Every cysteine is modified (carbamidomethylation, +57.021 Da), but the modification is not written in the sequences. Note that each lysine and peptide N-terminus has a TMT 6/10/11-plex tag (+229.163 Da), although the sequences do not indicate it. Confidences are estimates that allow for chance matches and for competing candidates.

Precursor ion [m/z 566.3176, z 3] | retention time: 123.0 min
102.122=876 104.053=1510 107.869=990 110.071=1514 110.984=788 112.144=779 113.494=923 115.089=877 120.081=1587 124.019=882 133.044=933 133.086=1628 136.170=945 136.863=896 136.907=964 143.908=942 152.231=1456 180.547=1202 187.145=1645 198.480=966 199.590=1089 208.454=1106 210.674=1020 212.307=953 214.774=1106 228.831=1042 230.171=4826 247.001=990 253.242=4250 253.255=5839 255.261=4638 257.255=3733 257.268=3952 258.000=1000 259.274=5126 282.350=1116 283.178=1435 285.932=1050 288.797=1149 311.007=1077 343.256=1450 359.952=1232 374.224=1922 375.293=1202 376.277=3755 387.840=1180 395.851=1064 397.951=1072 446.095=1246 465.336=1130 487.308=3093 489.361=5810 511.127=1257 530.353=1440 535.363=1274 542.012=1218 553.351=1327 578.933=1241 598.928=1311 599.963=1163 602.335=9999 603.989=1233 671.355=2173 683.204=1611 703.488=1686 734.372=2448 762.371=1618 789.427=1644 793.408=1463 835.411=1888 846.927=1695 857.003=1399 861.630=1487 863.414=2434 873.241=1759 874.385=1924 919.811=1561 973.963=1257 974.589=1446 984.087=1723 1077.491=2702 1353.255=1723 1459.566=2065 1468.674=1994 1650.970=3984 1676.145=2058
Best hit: GSIDCTMTIIK
Chance of being right: 99%
Other contenders: -
Modified residues: only the fixed ones; Matched intensity: 27%; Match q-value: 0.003; Protein match: ADP/ATP translocase (MGAL_10B012675, A0A8B6GV47); Residues: 249-259; Taxon: Mytilus galloprovincialis; Precursor neutral mass: 1695.931 Da; Stretches of unproven order: G1-S2, T8-I9
Peak annotations:
y1: 376.277
y2: 489.361
y4: 703.488
b2: 374.224
b3: 487.308
b4: 602.335
b5: 762.371
b6: 863.414
b8-H2O: 1077.491
a5: 734.372
imm. M: 104.053
imm. C(cam): 133.044
tag ion: 230.171

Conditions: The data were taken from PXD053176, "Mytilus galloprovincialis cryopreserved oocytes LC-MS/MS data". Species: Mytilus galloprovincialis. Recorded for this sample: material: oocytes; multiplexed conditions: seawater control, DMSO 1.5 M, ethylene glycol 1.5 M, each cryoprotectant with flash freezing or monitored slow freezing; fraction: 6. Proteins were cut into peptides with trypsin. The experiment used LTQ Orbitrap Elite as its mass spectrometer.